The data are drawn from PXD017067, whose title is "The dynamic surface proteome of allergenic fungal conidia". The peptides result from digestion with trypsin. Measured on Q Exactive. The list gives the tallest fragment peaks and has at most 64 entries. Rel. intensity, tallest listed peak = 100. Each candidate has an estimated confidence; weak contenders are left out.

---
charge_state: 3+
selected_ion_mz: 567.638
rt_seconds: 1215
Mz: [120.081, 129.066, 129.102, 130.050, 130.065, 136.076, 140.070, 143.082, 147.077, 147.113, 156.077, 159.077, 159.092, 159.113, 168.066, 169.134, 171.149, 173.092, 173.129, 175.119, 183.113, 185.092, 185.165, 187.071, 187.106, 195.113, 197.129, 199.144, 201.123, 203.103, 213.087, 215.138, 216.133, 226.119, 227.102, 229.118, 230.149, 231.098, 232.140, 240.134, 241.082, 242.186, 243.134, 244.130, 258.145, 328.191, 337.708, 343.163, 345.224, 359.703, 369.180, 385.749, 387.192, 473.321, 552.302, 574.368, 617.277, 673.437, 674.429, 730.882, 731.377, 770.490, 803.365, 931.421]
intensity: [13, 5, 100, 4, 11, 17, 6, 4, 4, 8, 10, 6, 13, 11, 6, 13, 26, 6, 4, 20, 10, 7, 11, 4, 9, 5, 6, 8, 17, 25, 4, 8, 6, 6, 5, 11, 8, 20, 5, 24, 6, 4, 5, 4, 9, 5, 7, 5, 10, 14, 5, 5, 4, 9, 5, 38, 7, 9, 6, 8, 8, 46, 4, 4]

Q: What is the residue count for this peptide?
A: 14 amino acid residues.

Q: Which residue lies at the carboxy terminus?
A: Arginine [R].

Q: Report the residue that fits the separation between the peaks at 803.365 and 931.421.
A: The peaks are 128.056 apart, matching glutamine (Q) with residue mass 128.059.

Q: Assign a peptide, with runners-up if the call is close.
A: TEEKEWQPVTKLGR
Confidence in the match: confident, 99%

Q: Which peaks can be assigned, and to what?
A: 175.119 -> y1 +R; 232.140 -> y2 +G; 345.224 -> y3 +L; 473.321 -> y4 +K; 574.368 -> y5 +T; 673.437 -> y6 +V; 770.490 -> y7 +P; 385.749 -> y7 2+; 231.098 -> b2 +TE; 617.277 -> b5 +EKE; 803.365 -> b6 +W; 931.421 -> b7 +Q; 213.087 -> b2-H2O; 203.103 -> a2; 159.092 -> imm. W

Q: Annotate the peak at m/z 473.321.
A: The annotation at m/z 473.321 is y4, which stands for the last 4 residues (KLGR), charge 1+.